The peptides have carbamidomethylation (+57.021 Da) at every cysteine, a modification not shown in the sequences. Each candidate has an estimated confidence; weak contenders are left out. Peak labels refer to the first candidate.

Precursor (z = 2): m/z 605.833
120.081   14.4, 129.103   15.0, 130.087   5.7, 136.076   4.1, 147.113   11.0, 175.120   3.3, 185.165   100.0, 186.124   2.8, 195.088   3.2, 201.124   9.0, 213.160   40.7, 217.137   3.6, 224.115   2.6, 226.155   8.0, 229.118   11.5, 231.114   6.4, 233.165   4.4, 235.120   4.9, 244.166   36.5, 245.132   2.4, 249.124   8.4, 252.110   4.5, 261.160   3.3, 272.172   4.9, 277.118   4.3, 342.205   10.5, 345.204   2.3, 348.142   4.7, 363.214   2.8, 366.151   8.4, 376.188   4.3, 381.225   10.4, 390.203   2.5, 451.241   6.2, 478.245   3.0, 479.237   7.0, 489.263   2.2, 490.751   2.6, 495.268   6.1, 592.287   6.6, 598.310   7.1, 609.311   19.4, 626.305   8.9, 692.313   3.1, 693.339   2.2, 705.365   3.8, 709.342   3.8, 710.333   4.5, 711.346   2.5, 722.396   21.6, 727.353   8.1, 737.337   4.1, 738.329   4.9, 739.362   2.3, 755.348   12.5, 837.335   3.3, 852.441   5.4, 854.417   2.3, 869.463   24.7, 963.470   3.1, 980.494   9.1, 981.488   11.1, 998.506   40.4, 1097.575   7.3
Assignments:
147.11 y(1) +K
244.17 y(2) +P
381.23 y(3) +H
495.27 y(4) +N
609.31 y(5) +N
722.40 y(6) +L
869.46 y(7) +F
998.51 y(8) +E
1097.58 y(9) +V
213.16 b(2) +IV
342.21 b(3) +E
129.10 y(1)-H2O
130.09 y(1)-NH3
226.16 y(2)-H2O
363.21 y(3)-H2O
478.25 y(4)-NH3
592.29 y(5)-NH3
705.37 y(6)-NH3
852.44 y(7)-NH3
980.49 y(8)-H2O
981.49 y(8)-NH3
490.75 y(8)-H2O++
185.17 a(2)
201.12 int VE-CO
224.12 int NH-CO
229.12 int VE
233.17 int FL-CO
235.12 int HP
249.12 int EF-CO
252.11 int NH
261.16 int FL
277.12 int EF
366.15 int NNH
376.19 int VEF
390.20 int EFL
479.24 int LNNH
120.08 immonium F
Rank 1: IVEFLNNHPK
P(correct): 99%
PTMs: none | Formula: C56H87N15O15 | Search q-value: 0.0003 | Measured neutral mass: 1209.651 Da | Order not fixed by the main ion series: none

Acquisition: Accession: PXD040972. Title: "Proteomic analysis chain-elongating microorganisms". Protease used: trypsin. These are HCD spectra acquired on Q Exactive.